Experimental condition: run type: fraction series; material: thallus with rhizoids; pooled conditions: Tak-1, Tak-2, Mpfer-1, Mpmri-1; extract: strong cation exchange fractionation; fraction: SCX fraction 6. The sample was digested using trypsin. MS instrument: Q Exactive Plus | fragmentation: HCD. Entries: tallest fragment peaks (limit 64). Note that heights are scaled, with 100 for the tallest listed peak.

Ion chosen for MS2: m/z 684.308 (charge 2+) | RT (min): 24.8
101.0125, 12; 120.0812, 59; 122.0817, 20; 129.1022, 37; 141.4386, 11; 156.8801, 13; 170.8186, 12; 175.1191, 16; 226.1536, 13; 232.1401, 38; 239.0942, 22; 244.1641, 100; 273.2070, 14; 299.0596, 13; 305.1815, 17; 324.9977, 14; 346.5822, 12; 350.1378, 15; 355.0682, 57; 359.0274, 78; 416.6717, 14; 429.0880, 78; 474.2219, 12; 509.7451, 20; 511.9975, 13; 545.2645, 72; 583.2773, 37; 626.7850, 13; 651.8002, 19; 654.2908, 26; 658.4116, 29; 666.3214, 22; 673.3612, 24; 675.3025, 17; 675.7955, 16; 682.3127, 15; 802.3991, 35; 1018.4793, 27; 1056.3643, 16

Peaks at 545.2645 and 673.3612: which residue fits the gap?
A residue mass of 128.0950, that of lysine (K), matches the observed gap of 128.0967.

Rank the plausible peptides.
* DSFSEEKPSEGR [very high]

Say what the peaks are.
545.2645 is y5 | 120.0812 is imm. F | 232.1401 is y2 | 583.2773 is y10++ | 802.3991 is y7 | 1018.4793 is y9 | 673.3612 is y6 | 509.7451 is y9++ | 675.3025 is p-H2O++ | 175.1191 is y1 | 675.7955 is p-NH3++ | 350.1378 is b3 | 626.7850 is y11++ | 474.2219 is internal-SEEK